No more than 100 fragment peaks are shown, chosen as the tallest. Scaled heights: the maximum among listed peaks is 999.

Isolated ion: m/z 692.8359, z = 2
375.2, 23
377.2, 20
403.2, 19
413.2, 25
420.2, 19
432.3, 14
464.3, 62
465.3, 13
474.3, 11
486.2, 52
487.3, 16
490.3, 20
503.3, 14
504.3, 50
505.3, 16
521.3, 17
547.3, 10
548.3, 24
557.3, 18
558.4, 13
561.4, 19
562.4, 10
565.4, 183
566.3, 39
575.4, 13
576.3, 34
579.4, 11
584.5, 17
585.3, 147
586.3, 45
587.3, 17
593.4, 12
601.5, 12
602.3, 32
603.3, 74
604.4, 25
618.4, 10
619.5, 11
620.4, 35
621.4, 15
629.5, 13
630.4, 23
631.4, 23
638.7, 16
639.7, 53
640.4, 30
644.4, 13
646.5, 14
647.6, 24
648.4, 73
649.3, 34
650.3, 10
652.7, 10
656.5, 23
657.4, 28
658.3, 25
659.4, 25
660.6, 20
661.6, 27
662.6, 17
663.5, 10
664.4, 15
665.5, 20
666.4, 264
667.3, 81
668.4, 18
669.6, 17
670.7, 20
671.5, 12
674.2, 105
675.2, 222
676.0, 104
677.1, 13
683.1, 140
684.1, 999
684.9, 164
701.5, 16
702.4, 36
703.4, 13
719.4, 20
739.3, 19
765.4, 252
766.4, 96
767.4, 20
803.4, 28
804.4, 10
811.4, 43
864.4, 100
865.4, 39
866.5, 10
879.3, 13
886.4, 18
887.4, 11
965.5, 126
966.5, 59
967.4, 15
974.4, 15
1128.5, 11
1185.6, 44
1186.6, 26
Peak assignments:
y3 377.2
y4 464.3
y4 isotope 465.3
b5-NH3 504.3
b5-NH3 isotope 505.3
y5-NH3 548.3
y5 565.4
y5 isotope 566.3
b6-H2O 602.3
b6-NH3 603.3
b6-NH3 isotope 604.4
b6 620.4
b6 isotope 621.4
y6-H2O 648.4
y6 666.4
y6 isotope 667.3
parent-H2O 2+ 684.1
b7-NH3 702.4
b7-NH3 isotope 703.4
y7 765.4
y7 isotope 766.4
b8-NH3 803.4
b8-NH3 isotope 804.4
y8 864.4
y8 isotope 865.4
y9 965.5
y9 isotope 966.5
y11 1185.6
y11 isotope 1186.6
Best match: QAGYTVVTTSSDR
Probability correct: 99%
Lower-ranked matches: none close
Modifications: none | Chemical formula: C57H93N17O23 | Matched intensity: 57% | Observed mass: 1383.657 Da | Order taken from the database: Q1-A2, G3-Y4, S11-R13

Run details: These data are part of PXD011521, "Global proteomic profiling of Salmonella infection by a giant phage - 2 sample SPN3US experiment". Cells pelleted and boiled in SDS buffer; SDS-PAGE with six gel slices per lane; TCEP reduction, iodoacetamide alkylation, trypsin digestion; label-free HPLC-ESI-MS/MS on an LTQ Orbitrap Velos Pro. Proteins were proteolysed with trypsin. Instrument of acquisition: LTQ Orbitrap Velos. MS2 resolution: low (0.5 m/z tolerance).